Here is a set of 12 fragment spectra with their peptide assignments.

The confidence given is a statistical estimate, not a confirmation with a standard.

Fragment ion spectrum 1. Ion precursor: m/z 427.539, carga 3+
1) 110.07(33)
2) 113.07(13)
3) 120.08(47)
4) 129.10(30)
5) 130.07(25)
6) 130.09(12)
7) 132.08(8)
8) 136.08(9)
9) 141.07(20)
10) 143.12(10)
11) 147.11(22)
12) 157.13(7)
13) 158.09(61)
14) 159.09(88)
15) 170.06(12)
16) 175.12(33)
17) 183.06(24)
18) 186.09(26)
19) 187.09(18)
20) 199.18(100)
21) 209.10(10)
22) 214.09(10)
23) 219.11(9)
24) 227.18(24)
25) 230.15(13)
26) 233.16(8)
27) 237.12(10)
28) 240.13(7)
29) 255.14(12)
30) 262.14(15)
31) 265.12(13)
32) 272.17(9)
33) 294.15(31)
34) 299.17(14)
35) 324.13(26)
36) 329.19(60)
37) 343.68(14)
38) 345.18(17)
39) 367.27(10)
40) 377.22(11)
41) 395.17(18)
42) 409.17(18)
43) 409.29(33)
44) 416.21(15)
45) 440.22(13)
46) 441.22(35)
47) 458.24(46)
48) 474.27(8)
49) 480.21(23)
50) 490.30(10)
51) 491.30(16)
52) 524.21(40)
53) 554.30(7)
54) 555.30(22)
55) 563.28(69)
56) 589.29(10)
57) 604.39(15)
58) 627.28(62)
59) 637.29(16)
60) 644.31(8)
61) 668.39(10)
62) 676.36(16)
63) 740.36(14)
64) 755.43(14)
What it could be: {"DAHAELWEGPR": "99%"}
Elemental formula: C56H81N17O18
Theoretical neutral mass: 1279.5945 Da
Measured neutral mass: 1279.595 Da
Fragment annotation:
ion	m/z
y1	175.12
y2	272.17
y3	329.19
y4	458.24
y5	644.31
b3	324.13
b4	395.17
b5	524.21
b6	637.29
y1-NH3	158.09
y2-NH3	255.14
y4-H2O	440.22
H immonium	110.07
W immonium	159.09

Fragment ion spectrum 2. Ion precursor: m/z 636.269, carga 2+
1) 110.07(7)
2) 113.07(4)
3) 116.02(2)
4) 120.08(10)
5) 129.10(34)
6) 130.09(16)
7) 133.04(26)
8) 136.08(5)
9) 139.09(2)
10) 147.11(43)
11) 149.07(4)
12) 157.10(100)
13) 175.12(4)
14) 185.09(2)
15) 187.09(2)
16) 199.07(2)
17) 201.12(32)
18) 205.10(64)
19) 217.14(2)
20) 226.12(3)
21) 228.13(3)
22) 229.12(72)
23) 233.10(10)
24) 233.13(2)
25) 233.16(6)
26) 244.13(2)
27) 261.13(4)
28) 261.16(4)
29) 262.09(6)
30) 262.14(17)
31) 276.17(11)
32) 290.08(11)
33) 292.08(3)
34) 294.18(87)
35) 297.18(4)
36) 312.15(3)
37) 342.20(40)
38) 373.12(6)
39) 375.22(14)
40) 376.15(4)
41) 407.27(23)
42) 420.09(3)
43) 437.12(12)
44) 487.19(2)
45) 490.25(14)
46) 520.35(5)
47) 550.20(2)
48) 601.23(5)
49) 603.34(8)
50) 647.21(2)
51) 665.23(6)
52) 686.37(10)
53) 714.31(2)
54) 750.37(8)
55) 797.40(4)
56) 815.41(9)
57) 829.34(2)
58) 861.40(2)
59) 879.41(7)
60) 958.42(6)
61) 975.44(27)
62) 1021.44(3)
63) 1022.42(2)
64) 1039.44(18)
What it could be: {"TMC[Carbamidomethyl]EM[Oxidation]LDLDK": "99%"}
Elemental formula: C50H86N12O20S3
Theoretical neutral mass: 1270.5243 Da
Measured neutral mass: 1270.523 Da
Fragment annotation:
ion	m/z
y1	147.11
y2	262.14
y3	375.22
y4	490.25
y5	603.34
y6	750.37
y7	879.41
y8	1039.44
b2	233.10
y1-H2O	129.10
y1-NH3	130.09
y2-H2O	244.13
y6-CH4SO	686.37
y7-CH4SO	815.41
y7-H2O	861.40
y8-CH4SO	975.44
y8-H2O	1021.44
y8-NH3	1022.42
a2	205.10
internal-LDL	342.20
internal-C[Carbamidomethyl]EM[Oxidation]	437.12
internal-C[Carbamidomethyl]EM[Oxidation]L	550.20
C(cam) immonium	133.04

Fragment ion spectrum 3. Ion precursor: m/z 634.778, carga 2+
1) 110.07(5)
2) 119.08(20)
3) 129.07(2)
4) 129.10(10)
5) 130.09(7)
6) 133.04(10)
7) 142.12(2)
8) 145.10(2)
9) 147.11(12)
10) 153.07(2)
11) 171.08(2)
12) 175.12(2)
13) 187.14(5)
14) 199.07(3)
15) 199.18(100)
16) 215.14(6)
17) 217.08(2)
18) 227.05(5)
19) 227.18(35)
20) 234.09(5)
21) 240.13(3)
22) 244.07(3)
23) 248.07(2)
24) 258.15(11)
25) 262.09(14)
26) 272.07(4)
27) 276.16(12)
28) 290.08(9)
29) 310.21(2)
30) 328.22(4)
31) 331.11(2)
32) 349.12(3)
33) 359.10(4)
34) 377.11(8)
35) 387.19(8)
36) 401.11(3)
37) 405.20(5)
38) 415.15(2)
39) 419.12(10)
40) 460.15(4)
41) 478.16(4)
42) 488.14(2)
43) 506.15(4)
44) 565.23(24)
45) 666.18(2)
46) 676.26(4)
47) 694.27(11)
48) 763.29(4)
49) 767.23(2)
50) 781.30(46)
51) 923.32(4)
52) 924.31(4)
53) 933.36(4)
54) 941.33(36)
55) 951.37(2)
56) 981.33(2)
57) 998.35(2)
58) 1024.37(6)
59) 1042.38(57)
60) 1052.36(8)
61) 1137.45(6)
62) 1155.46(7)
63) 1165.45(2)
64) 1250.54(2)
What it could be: {"LLTC[Carbamidomethyl]SEC[Carbamidomethyl]EEK": "99%"}
Elemental formula: C50H85N13O21S2
Theoretical neutral mass: 1267.5424 Da
Measured neutral mass: 1267.541 Da
Fragment annotation:
ion	m/z
y1	147.11
y2	276.16
y3	405.20
y4	565.23
y5	694.27
y6	781.30
y7	941.33
y8	1042.38
y9	1155.46
b2	227.18
b3	328.22
y1-H2O	129.10
y1-NH3	130.09
y2-H2O	258.15
y3-H2O	387.19
y5-H2O	676.26
y6-H2O	763.29
y7-H2O	923.32
y7-NH3	924.31
y8-H2O	1024.37
y9-H2O	1137.45
b3-H2O	310.21
a2	199.18
internal-LT-CO	187.14
internal-SE-H2O	199.07
internal-LT	215.14
internal-SE	217.08
internal-TC[Carbamidomethyl]-CO	234.09
internal-TC[Carbamidomethyl]-H2O	244.07
internal-C[Carbamidomethyl]S	248.07
internal-TC[Carbamidomethyl]	262.09
internal-EC[Carbamidomethyl]-H2O	272.07
internal-EC[Carbamidomethyl]	290.08
internal-TC[Carbamidomethyl]S-H2O	331.11
internal-TC[Carbamidomethyl]S	349.12
internal-C[Carbamidomethyl]SE-H2O	359.10
internal-C[Carbamidomethyl]SE	377.11
internal-EC[Carbamidomethyl]E-H2O	401.11
internal-EC[Carbamidomethyl]E	419.12
internal-TC[Carbamidomethyl]SE	478.16
internal-SEC[Carbamidomethyl]E	506.15
C(cam) immonium	133.04

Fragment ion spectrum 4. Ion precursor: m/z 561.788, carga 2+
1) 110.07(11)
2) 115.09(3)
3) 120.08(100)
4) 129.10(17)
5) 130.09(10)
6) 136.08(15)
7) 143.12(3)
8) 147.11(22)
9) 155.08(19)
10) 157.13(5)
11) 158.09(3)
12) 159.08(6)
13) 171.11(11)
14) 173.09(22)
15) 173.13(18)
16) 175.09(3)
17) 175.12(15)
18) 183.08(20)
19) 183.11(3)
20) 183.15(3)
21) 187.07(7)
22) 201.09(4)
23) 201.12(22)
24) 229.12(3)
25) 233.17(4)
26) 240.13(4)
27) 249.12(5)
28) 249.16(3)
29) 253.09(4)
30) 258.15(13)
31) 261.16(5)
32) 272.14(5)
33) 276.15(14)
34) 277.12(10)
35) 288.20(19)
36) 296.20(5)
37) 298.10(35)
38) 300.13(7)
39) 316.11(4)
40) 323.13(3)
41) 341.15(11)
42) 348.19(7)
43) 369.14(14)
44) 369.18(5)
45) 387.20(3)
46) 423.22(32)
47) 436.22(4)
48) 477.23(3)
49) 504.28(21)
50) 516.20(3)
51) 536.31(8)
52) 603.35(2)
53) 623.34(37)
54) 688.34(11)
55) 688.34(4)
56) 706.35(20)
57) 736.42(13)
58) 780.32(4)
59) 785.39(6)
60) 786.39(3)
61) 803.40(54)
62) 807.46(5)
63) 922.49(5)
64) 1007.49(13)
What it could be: {"EADAISIFEK": "99%"}
Elemental formula: C50H79N11O18
Theoretical neutral mass: 1121.5605 Da
Measured neutral mass: 1121.561 Da
Fragment annotation:
ion	m/z
y1	147.11
y2	276.15
y3	423.22
y4	536.31
y5	623.34
y6	736.42
y7	807.46
y8	922.49
b2	201.09
b3	316.11
y1-H2O	129.10
y1-NH3	130.09
y2-H2O	258.15
b2-H2O	183.08
b3-H2O	298.10
b4-H2O	369.14
a2	173.09
internal-AD-CO	159.08
internal-IS-CO	173.13
internal-IS-H2O	183.11
internal-AD	187.07
internal-IS	201.12
internal-IF-CO	233.17
internal-FE-CO	249.12
internal-IF	261.16
internal-FE	277.12
internal-SIF	348.19
internal-SIFE	477.23
F immonium	120.08

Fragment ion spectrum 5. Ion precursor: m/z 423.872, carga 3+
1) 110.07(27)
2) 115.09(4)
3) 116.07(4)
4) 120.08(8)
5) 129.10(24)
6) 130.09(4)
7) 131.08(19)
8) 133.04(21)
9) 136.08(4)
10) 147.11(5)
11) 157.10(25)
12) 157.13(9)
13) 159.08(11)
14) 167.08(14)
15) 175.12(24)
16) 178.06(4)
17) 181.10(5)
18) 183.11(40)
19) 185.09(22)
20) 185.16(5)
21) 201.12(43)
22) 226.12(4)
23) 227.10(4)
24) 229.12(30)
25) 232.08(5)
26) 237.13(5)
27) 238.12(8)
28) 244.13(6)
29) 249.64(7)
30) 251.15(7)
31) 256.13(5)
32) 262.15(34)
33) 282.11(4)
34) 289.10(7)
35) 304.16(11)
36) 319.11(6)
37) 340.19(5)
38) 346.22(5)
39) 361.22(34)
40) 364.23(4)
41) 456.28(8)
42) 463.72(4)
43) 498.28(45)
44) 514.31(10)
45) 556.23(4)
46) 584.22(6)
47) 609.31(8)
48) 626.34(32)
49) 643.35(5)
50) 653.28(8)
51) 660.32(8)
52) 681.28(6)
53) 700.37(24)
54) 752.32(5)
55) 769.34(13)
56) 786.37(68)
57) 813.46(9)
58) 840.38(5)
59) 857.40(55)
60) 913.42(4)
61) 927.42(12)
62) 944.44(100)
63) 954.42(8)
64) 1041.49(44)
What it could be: {"LDPSAC[Carbamidomethyl]QHVSR": "99%"}
Elemental formula: C51H84N18O18S
Theoretical neutral mass: 1268.5932 Da
Measured neutral mass: 1268.594 Da
Fragment annotation:
ion	m/z
y1	175.12
y2	262.15
y3	361.22
y4	498.28
y4²⁺	249.64
y5	626.34
y6	786.37
y7	857.40
y8	944.44
y9	1041.49
b2	229.12
y5-NH3	609.31
y6-NH3	769.34
y7-NH3	840.38
y8-NH3	927.42
y8-H2O²⁺	463.72
a2	201.12
internal-SA-CO	131.08
internal-PS-CO	157.10
internal-SA	159.08
internal-PS-H2O	167.08
internal-PS	185.09
internal-AC[Carbamidomethyl]	232.08
internal-HV	237.13
internal-PSA-H2O	238.12
internal-PSA	256.13
internal-C[Carbamidomethyl]Q	289.10
internal-SAC[Carbamidomethyl]	319.11
internal-PSAC[Carbamidomethyl]QH	681.28
H immonium	110.07
C(cam) immonium	133.04

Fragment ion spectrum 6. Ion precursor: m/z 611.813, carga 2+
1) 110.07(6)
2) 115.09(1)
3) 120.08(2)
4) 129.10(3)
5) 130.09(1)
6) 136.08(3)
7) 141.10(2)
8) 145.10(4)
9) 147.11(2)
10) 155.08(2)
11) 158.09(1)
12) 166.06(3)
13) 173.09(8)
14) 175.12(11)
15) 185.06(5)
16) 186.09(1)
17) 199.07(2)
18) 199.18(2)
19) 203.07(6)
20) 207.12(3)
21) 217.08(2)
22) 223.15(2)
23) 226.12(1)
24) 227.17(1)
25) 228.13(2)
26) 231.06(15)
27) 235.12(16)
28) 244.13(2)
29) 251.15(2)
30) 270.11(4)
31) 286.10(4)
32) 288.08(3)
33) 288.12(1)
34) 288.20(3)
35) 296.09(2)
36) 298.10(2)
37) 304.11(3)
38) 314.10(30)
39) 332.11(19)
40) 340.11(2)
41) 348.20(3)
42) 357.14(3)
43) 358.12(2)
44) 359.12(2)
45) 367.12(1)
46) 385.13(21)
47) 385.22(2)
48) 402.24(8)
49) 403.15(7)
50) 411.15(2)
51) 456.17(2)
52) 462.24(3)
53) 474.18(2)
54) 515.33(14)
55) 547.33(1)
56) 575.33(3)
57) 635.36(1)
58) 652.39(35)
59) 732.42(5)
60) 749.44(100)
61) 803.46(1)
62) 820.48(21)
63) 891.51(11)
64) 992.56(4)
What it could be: {"DDTAAPHINIR": "99%"}
Elemental formula: C51H83N17O18
Theoretical neutral mass: 1221.6102 Da
Measured neutral mass: 1221.611 Da
Fragment annotation:
ion	m/z
y1	175.12
y2	288.20
y3	402.24
y4	515.33
y5	652.39
y6	749.44
y7	820.48
y8	891.51
y9	992.56
b2	231.06
b3	332.11
b4	403.15
b5	474.18
y1-NH3	158.09
y3-NH3	385.22
y5-NH3	635.36
y6-NH3	732.42
y7-NH3	803.46
b3-H2O	314.10
b4-H2O	385.13
b5-H2O	456.17
a2	203.07
a3	304.11
internal-TA-CO	145.10
internal-TA-H2O	155.08
internal-TA	173.09
internal-DT-H2O	199.07
internal-PH-CO	207.12
internal-DT	217.08
internal-HI-CO	223.15
internal-TAA-H2O	226.12
internal-IN	228.13
internal-PH	235.12
internal-TAA	244.13
internal-HI	251.15
internal-DTA-H2O	270.11
internal-DTA	288.12
internal-PHI	348.20
internal-PHIN	462.24
internal-PHINI	575.33
H immonium	110.07

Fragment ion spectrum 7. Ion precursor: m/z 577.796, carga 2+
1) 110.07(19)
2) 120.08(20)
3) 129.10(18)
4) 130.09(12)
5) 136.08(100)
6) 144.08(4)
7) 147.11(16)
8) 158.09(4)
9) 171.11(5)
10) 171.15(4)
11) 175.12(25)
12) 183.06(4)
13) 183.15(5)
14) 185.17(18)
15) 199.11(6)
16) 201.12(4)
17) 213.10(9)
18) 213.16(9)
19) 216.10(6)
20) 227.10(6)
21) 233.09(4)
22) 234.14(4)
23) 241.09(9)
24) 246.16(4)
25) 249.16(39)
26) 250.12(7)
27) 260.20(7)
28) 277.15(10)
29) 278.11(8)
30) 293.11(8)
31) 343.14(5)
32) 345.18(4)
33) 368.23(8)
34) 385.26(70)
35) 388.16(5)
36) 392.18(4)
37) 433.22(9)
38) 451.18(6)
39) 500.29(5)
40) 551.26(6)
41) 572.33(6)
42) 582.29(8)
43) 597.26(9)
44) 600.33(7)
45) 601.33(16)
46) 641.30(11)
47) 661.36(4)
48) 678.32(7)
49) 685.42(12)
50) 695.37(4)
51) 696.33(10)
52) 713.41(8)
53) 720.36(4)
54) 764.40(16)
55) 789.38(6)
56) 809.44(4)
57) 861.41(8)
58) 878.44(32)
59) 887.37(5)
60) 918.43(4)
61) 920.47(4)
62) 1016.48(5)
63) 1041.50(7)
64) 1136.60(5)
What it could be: {"LYNYTDPIR": "99%"}
Elemental formula: C53H79N13O16
Theoretical neutral mass: 1153.5768 Da
Measured neutral mass: 1153.577 Da
Fragment annotation:
ion	m/z
y1	175.12
y3	385.26
y4	500.29
y5	601.33
y6	764.40
y7	878.44
y8	1041.50
b2	277.15
y1-NH3	158.09
y3-NH3	368.23
y7-NH3	861.41
a2	249.16
internal-YN-CO	250.12
internal-YN	278.11
Y immonium	136.08

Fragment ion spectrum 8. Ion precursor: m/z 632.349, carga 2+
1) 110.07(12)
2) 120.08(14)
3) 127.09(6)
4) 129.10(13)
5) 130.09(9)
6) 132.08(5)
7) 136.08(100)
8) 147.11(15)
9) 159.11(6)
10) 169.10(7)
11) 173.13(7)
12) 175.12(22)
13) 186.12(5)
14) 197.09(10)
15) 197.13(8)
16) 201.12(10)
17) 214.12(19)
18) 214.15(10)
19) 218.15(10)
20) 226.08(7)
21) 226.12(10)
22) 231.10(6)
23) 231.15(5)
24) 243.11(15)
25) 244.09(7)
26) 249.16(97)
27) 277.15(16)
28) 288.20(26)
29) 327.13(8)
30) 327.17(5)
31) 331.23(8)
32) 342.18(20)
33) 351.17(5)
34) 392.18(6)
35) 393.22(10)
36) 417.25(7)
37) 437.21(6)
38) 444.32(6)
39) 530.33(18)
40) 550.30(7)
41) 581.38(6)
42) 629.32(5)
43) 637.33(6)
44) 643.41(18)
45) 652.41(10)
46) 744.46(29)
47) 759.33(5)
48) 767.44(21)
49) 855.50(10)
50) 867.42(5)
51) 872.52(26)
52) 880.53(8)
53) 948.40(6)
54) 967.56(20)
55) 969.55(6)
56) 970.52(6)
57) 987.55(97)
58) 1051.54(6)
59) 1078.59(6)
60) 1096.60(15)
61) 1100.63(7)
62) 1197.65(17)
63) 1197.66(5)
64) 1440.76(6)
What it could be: {"YIDQTILELR": "99%"}
Elemental formula: C57H94N14O18
Theoretical neutral mass: 1262.6871 Da
Measured neutral mass: 1262.683 Da
Fragment annotation:
ion	m/z
y1	175.12
y2	288.20
y3	417.25
y4	530.33
y5	643.41
y6	744.46
y7	872.52
y8	987.55
y9	1100.63
b2	277.15
b3	392.18
y7-NH3	855.50
y8-H2O	969.55
y8-NH3	970.52
a2	249.16
internal-DQ	244.09
Y immonium	136.08

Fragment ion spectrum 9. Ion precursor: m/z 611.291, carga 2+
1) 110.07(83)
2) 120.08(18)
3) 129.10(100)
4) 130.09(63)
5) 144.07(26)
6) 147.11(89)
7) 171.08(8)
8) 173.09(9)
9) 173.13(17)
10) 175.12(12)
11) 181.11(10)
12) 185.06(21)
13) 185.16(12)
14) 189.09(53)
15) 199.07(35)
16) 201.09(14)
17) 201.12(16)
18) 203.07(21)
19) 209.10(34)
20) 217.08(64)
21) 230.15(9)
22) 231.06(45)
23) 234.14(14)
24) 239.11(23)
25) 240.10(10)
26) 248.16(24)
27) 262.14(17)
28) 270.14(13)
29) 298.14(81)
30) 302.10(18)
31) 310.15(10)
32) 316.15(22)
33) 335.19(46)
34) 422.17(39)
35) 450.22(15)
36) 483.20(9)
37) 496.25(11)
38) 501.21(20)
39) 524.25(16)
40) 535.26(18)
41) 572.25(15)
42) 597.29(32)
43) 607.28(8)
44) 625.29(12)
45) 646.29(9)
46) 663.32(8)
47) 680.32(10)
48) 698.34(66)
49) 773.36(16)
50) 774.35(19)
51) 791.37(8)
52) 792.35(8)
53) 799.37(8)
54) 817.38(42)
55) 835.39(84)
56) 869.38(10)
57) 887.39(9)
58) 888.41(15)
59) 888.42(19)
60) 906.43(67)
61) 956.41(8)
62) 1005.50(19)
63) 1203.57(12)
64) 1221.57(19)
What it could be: {"DTVAHTFDSTK": "99%"}
Elemental formula: C52H80N14O20
Theoretical neutral mass: 1220.5673 Da
Measured neutral mass: 1220.567 Da
Fragment annotation:
ion	m/z
y1	147.11
y2	248.16
y3	335.19
y4	450.22
y5	597.29
y6	698.34
y7	835.39
y8	906.43
y9	1005.50
b2	217.08
b3	316.15
b5	524.25
b6	625.29
b8	887.39
y1-H2O	129.10
y1-NH3	130.09
y2-H2O	230.15
y6-H2O	680.32
y7-H2O	817.38
y8-H2O	888.42
b2-H2O	199.07
b3-H2O	298.14
b6-H2O	607.28
b8-H2O	869.38
b9-H2O	956.41
a2	189.09
a5	496.25
prec	1221.57
internal-TV-CO	173.13
internal-AH-CO	181.11
internal-DS-H2O	185.06
internal-TV	201.12
internal-DS	203.07
internal-AH	209.10
internal-HT	239.11
internal-AHT	310.15
internal-HTFD	501.21
H immonium	110.07
F immonium	120.08

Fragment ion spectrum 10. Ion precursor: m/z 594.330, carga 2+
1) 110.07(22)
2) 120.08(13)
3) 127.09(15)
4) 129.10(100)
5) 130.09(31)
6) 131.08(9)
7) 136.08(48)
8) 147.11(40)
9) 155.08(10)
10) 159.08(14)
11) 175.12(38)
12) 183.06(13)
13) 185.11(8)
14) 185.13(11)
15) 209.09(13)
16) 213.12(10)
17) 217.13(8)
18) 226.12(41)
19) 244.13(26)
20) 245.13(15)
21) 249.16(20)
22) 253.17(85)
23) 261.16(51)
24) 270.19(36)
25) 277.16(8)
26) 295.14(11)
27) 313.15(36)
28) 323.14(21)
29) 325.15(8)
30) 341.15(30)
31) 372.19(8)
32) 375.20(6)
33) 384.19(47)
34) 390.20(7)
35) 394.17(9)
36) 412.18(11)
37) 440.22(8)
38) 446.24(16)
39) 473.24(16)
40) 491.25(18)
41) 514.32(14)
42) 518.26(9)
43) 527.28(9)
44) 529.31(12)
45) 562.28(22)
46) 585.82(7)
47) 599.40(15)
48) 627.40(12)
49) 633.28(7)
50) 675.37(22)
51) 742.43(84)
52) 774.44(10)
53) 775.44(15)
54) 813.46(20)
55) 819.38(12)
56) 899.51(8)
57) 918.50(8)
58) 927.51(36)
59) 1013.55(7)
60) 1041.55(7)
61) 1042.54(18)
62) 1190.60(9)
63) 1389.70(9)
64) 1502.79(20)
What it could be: {"IRPFIDANNK": "99%"}
Elemental formula: C53H86N16O15
Theoretical neutral mass: 1186.6459 Da
Measured neutral mass: 1186.645 Da
Fragment annotation:
ion	m/z
y1	147.11
y2	261.16
y3	375.20
y4	446.24
b2	270.19
b4	514.32
b5	627.40
b6	742.43
b7	813.46
b8	927.51
b9	1041.55
y1-H2O	129.10
y1-NH3	130.09
y2-NH3	244.13
b2-NH3	253.17
a5	599.40
a8	899.51
a9	1013.55
prec-NH3²⁺	585.82
internal-PFID	473.24
F immonium	120.08

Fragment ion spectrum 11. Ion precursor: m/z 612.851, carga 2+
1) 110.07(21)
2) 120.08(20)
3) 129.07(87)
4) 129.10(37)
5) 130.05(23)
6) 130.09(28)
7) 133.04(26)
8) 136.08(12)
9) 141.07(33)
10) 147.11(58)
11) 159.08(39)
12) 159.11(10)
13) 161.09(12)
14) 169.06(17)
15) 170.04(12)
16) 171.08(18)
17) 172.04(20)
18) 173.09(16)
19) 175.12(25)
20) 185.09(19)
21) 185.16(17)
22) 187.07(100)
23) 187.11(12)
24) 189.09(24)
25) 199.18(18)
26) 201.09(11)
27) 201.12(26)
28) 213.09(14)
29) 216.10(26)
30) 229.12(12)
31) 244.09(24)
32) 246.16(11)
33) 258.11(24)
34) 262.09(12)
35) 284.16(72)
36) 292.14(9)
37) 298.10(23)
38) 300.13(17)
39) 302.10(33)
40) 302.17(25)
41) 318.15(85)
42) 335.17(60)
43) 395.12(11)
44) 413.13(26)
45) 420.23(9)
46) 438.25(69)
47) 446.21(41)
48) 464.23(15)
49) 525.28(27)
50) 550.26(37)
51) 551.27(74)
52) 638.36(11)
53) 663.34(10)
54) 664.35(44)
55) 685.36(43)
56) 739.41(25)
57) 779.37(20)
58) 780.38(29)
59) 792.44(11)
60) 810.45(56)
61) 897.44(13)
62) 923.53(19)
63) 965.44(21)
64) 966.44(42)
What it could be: {"TSIIATISPGHK": "99%"}
Elemental formula: C54H93N15O17
Theoretical neutral mass: 1223.6874 Da
Measured neutral mass: 1223.687 Da
Fragment annotation:
ion	m/z
y1	147.11
y4	438.25
y5	525.28
y6	638.36
y7	739.41
y8	810.45
y9	923.53
b2	189.09
b3	302.17
y1-H2O	129.10
y1-NH3	130.09
y4-H2O	420.23
y8-H2O	792.44
b2-H2O	171.08
b3-H2O	284.16
a2	161.09
internal-PGH	292.14
H immonium	110.07

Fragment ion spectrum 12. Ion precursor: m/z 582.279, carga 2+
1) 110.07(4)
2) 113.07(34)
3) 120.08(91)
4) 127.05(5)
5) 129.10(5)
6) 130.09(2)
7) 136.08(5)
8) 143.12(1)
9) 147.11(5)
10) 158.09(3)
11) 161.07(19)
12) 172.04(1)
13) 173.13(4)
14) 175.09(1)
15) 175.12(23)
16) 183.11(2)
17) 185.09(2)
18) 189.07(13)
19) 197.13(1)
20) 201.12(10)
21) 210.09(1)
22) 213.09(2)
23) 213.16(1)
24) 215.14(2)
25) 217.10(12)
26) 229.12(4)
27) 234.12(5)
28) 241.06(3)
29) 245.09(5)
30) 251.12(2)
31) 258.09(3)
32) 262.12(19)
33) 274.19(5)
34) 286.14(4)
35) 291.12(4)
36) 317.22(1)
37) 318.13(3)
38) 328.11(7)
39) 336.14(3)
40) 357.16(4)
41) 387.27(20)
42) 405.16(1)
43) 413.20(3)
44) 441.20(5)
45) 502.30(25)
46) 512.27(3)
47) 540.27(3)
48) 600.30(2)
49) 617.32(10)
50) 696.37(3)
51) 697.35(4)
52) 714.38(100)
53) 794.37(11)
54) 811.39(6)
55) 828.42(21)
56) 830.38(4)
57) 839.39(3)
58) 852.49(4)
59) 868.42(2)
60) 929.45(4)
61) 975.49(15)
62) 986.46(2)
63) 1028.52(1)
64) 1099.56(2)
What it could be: {"GMFNPDDLVR": "99%"}
Elemental formula: C50H78N14O16S
Theoretical neutral mass: 1162.5441 Da
Measured neutral mass: 1162.543 Da
Fragment annotation:
ion	m/z
y1	175.12
y2	274.19
y3	387.27
y4	502.30
y5	617.32
y6	714.38
y7	828.42
y8	975.49
b2	189.07
b3	336.14
y1-NH3	158.09
y5-NH3	600.30
y6-H2O	696.37
y6-NH3	697.35
y7-NH3	811.39
b3-H2O	318.13
a2	161.07
internal-PD-CO	185.09
internal-DL-CO	201.12
internal-PD	213.09
internal-LV	213.16
internal-DL	229.12
internal-FN-CO	234.12
internal-FN	262.12
internal-PDD	328.11
internal-PDDL	441.20
internal-PDDLV	540.27
F immonium	120.08

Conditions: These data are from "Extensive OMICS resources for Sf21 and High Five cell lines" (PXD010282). Species listed for the study: Spodoptera frugiperda and Trichoplusia ni. Digestion of the proteins employed trypsin. Where isotope peaks gave a fragment's charge, it was converted to its singly charged m/z.